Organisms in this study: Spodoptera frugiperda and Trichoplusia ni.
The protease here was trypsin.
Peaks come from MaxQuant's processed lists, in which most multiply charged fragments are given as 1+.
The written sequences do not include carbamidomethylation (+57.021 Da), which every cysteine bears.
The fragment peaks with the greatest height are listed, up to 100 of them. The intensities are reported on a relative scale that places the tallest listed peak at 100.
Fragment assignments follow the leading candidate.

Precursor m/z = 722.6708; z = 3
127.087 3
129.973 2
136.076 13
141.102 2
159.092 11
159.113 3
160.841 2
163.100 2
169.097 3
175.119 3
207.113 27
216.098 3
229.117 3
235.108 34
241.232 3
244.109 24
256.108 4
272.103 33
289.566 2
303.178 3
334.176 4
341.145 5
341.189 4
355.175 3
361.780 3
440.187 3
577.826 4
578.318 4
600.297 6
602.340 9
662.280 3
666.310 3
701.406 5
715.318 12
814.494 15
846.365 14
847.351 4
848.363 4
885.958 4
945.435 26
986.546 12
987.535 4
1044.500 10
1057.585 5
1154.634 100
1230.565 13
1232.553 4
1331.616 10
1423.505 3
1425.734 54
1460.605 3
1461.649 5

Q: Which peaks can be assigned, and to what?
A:
y3	341.19
y5	600.30
y6	715.32
y7	846.37
y8	945.44
y9	1044.50
y11	1230.57
y12	1331.62
y12^2	666.31
b2	235.11
b3	334.18
a2	207.11
immonium Y	136.08
immonium W	159.09

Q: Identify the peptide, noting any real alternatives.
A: AYVWSVETGEVVMDCVGHK
Confidence: near certain, 99%

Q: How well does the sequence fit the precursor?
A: The calculated value is m/z 722.6713, and the resulting error is -0.7 ppm.